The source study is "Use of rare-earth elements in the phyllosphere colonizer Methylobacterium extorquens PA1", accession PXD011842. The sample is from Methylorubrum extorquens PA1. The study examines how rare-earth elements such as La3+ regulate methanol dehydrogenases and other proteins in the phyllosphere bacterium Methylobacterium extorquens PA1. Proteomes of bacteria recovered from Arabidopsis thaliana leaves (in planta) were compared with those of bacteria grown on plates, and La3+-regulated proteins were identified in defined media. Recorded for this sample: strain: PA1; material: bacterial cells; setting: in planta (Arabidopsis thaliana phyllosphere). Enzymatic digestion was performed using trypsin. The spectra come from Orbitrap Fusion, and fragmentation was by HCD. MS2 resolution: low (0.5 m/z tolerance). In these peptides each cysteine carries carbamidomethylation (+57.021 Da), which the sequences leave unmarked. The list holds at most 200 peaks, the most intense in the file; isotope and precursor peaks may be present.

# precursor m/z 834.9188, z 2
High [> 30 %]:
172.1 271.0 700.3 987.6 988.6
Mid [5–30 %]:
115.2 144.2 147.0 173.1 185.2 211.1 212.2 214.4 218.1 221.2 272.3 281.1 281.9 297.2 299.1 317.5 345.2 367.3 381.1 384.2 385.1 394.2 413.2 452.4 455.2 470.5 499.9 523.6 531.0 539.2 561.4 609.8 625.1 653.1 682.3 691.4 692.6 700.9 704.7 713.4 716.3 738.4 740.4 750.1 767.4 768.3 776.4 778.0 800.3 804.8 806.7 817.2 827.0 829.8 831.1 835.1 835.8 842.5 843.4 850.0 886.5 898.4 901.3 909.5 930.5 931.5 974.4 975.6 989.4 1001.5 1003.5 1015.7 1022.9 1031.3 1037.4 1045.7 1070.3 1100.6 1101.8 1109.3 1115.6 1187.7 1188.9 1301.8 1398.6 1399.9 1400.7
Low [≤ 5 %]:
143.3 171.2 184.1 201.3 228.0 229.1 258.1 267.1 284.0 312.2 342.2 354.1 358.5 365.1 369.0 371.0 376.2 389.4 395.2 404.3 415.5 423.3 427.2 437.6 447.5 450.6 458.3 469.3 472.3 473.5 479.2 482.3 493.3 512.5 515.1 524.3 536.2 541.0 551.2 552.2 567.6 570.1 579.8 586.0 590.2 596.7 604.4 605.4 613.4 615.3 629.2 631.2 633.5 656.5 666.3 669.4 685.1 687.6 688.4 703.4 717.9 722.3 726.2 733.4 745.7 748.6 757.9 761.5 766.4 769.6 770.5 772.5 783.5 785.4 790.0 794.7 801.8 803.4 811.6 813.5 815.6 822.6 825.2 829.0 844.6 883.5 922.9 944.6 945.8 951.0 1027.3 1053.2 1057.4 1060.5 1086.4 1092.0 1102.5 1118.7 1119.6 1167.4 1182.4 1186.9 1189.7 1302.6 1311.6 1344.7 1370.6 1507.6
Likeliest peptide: (+43.01)-QVPNSIGYVESAYAK [0.90]
Modified residues: carbamylation on the N-terminus | Precursor error: +4.5 ppm | Matched intensity: 32% | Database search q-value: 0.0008 | Precursor neutral mass: 1667.823 Da | Residues whose order the peaks leave open: E10-S11
Marked peaks: a1 144.2 | y1 147.0 | b1 172.1 | y2 218.1 | b2 271.0 | y3 381.1 | y7^2 384.2 | y4 452.4 | b4 482.3 | b6 682.3 | y13^2 700.3 | b7-17 722.3 | y7 767.4 | y7 iso1 768.3 | y8 930.5 | y9 987.6 | y9 iso1 988.6 | b9 1001.5 | y10 1100.6 | y10 iso1 1101.8 | y11 1187.7 | y12 1301.8 | y12 iso1 1302.6 | y13 1398.6